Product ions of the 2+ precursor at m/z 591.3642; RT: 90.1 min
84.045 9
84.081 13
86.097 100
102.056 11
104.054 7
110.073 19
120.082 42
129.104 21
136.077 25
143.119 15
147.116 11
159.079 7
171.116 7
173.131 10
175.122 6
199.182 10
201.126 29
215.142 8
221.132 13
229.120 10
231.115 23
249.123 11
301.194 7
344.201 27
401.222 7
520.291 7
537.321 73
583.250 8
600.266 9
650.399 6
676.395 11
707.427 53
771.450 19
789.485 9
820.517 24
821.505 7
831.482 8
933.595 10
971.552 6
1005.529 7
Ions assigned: 175.12 (y1) | 537.32 (y5) | 650.40 (y6) | 707.43 (y7) | 820.52 (y8) | 933.60 (y9) | 249.12 (b2) | 520.29 (y5-NH3) | 231.12 (b2-H2O) | 344.20 (b3-H2O) | 821.51 (b8-H2O) | 221.13 (a2) | 143.12 (internal-IG-CO) | 171.12 (internal-IG) | 215.14 (internal-TL) | 86.10 (L/I immonium) | 120.08 (F immonium)
Top candidate: FTLIGIPPAPR
Probability: 99%
PTMs: none
Precursor mass error: +14.4 ppm
Explained intensity: 61%
Cleavages seen: 6 of 10

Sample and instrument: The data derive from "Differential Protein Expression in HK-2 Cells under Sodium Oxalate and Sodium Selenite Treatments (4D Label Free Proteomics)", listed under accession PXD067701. In terms of species, the sample is from Homo sapiens. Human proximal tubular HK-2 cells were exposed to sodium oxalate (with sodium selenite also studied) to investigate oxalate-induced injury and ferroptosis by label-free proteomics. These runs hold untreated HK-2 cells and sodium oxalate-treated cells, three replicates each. Conditions of this sample: strain: HK-2; material: cells; treatment: sodium oxalate. Protein digestion was performed with trypsin. MS instrument: Q Exactive | fragmentation: HCD.